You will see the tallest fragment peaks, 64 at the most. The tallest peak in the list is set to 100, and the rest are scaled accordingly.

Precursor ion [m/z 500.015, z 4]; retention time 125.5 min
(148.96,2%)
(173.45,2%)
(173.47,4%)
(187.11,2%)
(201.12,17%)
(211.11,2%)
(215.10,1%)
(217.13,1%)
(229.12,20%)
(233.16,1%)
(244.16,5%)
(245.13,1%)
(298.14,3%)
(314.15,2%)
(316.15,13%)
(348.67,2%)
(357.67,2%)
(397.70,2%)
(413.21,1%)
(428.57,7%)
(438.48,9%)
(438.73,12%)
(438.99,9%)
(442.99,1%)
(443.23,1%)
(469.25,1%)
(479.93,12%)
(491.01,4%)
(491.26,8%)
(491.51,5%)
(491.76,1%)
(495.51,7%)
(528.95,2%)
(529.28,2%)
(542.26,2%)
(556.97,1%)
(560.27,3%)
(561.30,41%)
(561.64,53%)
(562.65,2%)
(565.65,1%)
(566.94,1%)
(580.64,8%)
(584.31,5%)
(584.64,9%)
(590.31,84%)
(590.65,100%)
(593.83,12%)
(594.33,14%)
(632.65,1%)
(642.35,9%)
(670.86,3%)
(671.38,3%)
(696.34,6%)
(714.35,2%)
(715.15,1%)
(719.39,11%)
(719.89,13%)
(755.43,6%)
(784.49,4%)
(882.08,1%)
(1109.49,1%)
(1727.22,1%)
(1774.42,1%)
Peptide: DLSPFPGPPAHWLLGHQK (high)
Explained intensity: 79%
Protein match: Cytochrome P450 4X1 (Cyp4x1, Q6A152)
Organism: Mus musculus
Precursor neutral mass: 1996.031 Da
Stretches of unproven order: D1-L2, P9-L14, G15-K18
Assigned peaks:
(148.96,2%) <none>
(173.45,2%) <none>
(173.47,4%) <none>
(187.11,2%) <none>
(201.12,17%) <a2>
(211.11,2%) <b2-H2O>
(215.10,1%) <none>
(217.13,1%) <internal-PF-CO>
(229.12,20%) <b2>
(233.16,1%) <none>
(244.16,5%) <none>
(245.13,1%) <internal-PF>
(298.14,3%) <b3-H2O>
(314.15,2%) <none>
(316.15,13%) <b3>
(348.67,2%) <none>
(357.67,2%) <none>
(397.70,2%) <none>
(413.21,1%) <b4>
(428.57,7%) <y11+++>
(438.48,9%) <none>
(438.73,12%) <none>
(438.99,9%) <none>
(442.99,1%) <y16++++>
(443.23,1%) <y16++++ isotope>
(469.25,1%) <y4>
(479.93,12%) <y13+++>
(491.01,4%) <none>
(491.26,8%) <none>
(491.51,5%) <none>
(491.76,1%) <none>
(495.51,7%) <precursor-H2O++++>
(528.95,2%) <y14+++>
(529.28,2%) <y14+++ isotope>
(542.26,2%) <b5-H2O>
(556.97,1%) <none>
(560.27,3%) <b5>
(561.30,41%) <y15+++>
(561.64,53%) <y15+++ isotope>
(562.65,2%) <none>
(565.65,1%) <none>
(566.94,1%) <none>
(580.64,8%) <none>
(584.31,5%) <none>
(584.64,9%) <none>
(590.31,84%) <y16+++>
(590.65,100%) <y16+++ isotope>
(593.83,12%) <y10++>
(594.33,14%) <y10++ isotope>
(632.65,1%) <none>
(642.35,9%) <y11++>
(670.86,3%) <y12++>
(671.38,3%) <none>
(696.34,6%) <b7-H2O>
(714.35,2%) <b7>
(715.15,1%) <none>
(719.39,11%) <y13++>
(719.89,13%) <y13++ isotope>
(755.43,6%) <none>
(784.49,4%) <none>
(882.08,1%) <none>
(1109.49,1%) <none>
(1727.22,1%) <none>
(1774.42,1%) <none>

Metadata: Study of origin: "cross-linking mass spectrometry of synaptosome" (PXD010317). Organism of origin: Mus musculus. Proteolysis was carried out with trypsin. Mass spectrometer: LTQ Orbitrap Elite. Fragmentation method: CID.